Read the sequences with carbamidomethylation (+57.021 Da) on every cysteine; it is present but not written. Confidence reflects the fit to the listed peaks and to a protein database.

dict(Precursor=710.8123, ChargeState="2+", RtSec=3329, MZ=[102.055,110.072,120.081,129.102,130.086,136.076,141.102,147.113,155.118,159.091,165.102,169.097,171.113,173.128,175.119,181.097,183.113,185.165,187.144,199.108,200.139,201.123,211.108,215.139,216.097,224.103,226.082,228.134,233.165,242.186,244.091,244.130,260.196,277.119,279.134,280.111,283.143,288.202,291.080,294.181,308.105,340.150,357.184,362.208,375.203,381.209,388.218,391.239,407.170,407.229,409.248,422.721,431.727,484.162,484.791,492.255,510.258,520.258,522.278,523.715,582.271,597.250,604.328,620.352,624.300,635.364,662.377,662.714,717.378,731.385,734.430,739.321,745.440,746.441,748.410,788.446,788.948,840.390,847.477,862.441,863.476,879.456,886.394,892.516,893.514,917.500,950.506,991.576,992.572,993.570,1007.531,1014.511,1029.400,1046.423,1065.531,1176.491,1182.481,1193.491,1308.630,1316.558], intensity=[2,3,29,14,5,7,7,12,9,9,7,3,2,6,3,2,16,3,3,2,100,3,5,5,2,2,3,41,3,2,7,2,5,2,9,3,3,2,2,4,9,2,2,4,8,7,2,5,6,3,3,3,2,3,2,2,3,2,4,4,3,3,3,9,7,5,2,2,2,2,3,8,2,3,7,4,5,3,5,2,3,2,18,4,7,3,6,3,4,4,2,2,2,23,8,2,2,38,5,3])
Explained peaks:
mz,ion
102.055,E immonium
120.081,F immonium
129.102,y(1)-H2O
130.086,y(1)-NH3
147.113,y(1)
200.139,a(2)
211.108,b(2)-NH3
216.097,int(NE-CO)
226.082,int(NE-H2O)
228.134,b(2)
244.091,int(NE)
280.111,int(FC-CO)
294.181,y(2)
308.105,int(FC)
375.203,b(3)
381.209,y(3)
510.258,y(4)
523.715,y(8)²⁺
597.250,y(9)²⁺
624.300,y(5)
739.321,y(6)
886.394,y(7)
1029.400,y(8)-NH3
1046.423,y(8)
1193.491,y(9)
Assignment: NIFCFDNESFK [99%]
Theoretical neutral mass: 1419.6129 Da; Precursor mass error: -2.0 ppm; Share of listed intensity explained: 55%; Cleavages seen: 9 of 10; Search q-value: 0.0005; Protein's organism: Psylliodes chrysocephalus; Neutral mass: 1419.610 Da
Probably mixed in: INEDSEVLMMIK, 2+, precursor 711.36. Ions: y(2) 260.196, y(3) 391.239, y(4) 522.278, y(5) 635.364, y(6) 734.430, y(7) 863.476, y(8) 950.506, y(9) 1065.531

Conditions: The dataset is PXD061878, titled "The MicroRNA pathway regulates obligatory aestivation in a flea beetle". The sample originates from Psylliodes chrysocephalus. The proteins were cleaved with trypsin. Acquisition: HCD on Q Exactive.